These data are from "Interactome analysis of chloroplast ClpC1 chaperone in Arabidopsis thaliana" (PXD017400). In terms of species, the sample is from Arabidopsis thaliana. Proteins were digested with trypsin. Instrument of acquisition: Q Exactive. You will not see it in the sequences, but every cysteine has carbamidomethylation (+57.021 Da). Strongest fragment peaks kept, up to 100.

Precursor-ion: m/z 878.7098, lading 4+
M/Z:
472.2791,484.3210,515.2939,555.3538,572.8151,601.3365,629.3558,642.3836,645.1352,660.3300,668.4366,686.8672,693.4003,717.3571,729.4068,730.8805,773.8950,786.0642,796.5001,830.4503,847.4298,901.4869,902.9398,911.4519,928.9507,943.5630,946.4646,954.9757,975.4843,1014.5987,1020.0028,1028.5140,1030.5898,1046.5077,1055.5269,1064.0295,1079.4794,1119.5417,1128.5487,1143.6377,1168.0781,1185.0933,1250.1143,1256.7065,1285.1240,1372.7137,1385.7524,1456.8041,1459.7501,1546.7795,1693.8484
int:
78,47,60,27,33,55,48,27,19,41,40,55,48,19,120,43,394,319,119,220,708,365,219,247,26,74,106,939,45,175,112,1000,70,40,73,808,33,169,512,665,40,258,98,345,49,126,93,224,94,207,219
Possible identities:
#1 LKLELAQFAELEAFSQFSSDLDKATQNQLAR	99%
Molecular formula: C156H247N41O51
Share of listed intensity explained: 91%
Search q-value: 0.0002
Species: Arabidopsis thaliana
Neutral mass: 3510.810 Da
Peaks accounted for: {"y5": 601.3365, "y6": 729.4068, "y7": 830.4503, "y8": 901.4869, "y9(2+)": 515.2939, "y10(2+)": 572.8151, "y11(2+)": 629.3558, "y12": 1372.7137, "y12(2+)": 686.8672, "y13": 1459.7501, "y14": 1546.7795, "y14(2+)": 773.8950, "y15": 1693.8484, "y15(2+)": 847.4298, "y16(2+)": 911.4519, "y17(2+)": 954.9757, "y18(2+)": 1028.5140, "y19(2+)": 1064.0295, "y20(2+)": 1128.5487, "y21(2+)": 1185.0933, "y23(2+)": 1285.1240, "b4": 484.3210, "b6": 668.4366, "b7": 796.5001, "b8": 943.5630, "b8(2+)": 472.2791, "b9": 1014.5987, "b10": 1143.6377, "b11": 1256.7065, "b12": 1385.7524, "b12(2+)": 693.4003, "b13": 1456.8041, "y16-NH3(2+)": 902.9398, "y17-NH3(2+)": 946.4646, "y18-NH3(2+)": 1020.0028, "y19-NH3(2+)": 1055.5269, "b20-NH3(2+)": 1119.5417}